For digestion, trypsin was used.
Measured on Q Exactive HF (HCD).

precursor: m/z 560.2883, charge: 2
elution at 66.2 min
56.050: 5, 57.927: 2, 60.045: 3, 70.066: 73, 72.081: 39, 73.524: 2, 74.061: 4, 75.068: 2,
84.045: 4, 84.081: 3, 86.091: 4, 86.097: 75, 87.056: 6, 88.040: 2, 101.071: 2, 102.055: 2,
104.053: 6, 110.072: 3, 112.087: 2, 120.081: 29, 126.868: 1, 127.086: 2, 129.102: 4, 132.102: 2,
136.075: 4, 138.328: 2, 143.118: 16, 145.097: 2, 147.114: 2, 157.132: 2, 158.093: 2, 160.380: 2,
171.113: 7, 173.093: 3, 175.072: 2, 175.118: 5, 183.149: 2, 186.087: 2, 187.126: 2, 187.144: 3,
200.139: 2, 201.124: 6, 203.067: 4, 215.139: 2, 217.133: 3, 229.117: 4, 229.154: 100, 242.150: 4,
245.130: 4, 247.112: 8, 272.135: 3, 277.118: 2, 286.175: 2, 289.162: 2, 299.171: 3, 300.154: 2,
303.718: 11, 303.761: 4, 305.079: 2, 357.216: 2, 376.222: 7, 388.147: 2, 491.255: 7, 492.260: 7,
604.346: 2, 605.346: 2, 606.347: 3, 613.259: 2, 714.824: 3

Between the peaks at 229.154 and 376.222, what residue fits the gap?
Observed difference: 147.068. Matching residue: phenylalanine (F). Residue mass: 147.068.

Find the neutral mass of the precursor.
1118.562 Da, calculated as (m/z − 1.00728) × 2.

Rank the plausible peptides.
SDGQATAIFPL (confidence 0.95)

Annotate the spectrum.
- 60.045: a1
- 70.066: imm(P)
- 74.061: imm(T)
- 84.045: imm(Q-NH3)
- 86.097: imm(L/I)
- 88.040: imm(D)
- 101.071: imm(Q)
- 120.081: imm(F)
- 132.102: y1
- 145.097: int(AT-CO)
- 158.093: int(GQ-CO)
- 173.093: int(AT)
- 175.072: a2
- 186.087: int(GQ)
- 203.067: b2
- 217.133: int(FP-CO)
- 229.154: y2
- 245.130: int(FP)
- 286.175: int(TAI)
- 357.216: int(ATAI)
- 376.222: y3
- 388.147: b4
- 613.259: b7-H2O

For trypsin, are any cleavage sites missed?
Count: 0.

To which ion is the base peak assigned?
That's y2 at m/z 229.154, in other words the last 2 residues (PL), charge 1+.

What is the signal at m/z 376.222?
The ion at m/z 376.222 is y3, corresponding to the last 3 residues (FPL), charge 1+.